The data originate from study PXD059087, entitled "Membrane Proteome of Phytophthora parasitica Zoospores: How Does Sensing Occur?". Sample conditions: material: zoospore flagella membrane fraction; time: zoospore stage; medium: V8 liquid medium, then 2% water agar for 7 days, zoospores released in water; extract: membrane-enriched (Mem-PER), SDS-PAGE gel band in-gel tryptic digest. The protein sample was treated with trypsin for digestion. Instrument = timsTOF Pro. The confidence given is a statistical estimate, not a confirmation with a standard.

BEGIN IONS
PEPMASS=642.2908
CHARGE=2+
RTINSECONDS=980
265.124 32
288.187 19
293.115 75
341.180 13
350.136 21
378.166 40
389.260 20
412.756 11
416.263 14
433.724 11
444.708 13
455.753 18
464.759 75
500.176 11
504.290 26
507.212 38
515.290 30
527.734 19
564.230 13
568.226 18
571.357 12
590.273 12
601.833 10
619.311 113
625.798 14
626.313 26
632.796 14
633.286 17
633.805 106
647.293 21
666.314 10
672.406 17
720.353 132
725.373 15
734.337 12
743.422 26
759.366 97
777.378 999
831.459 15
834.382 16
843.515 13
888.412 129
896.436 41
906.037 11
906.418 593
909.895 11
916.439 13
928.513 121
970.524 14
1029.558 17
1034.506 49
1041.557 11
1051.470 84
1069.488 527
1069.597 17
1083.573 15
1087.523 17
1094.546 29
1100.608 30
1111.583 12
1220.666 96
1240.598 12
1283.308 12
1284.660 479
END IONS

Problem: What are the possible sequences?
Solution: DVYEGTDDTIR 0.99

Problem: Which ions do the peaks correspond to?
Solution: 293.115 is internal YE, 350.136 is internal YEG, 378.166 is b3, 444.708 is y8-H2O++, 507.212 is b4, 564.230 is b5, 619.311 is y5, 633.286 is p-H2O++, 720.353 is y6, 759.366 is y7-H2O, 777.378 is y7, 888.412 is y8-H2O, 906.418 is y8, 1051.470 is y9-H2O, 1069.488 is y9

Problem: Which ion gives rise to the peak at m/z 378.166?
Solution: The peak at m/z 378.166 is b3: the first 3 residues (DVY), charge 1+.

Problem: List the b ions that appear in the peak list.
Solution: b3, b4 and b5.

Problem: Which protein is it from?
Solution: Ankyrin repeat domain-containing protein 50 (AM587_10014153, A0A0W8C5W5), residues 293 to 303; the same sequence is also encoded elsewhere (other genes: 2).

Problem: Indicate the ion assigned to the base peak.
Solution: You are looking at y7 at m/z 777.378, which corresponds to the last 7 residues (GTDDTIR), charge 1+.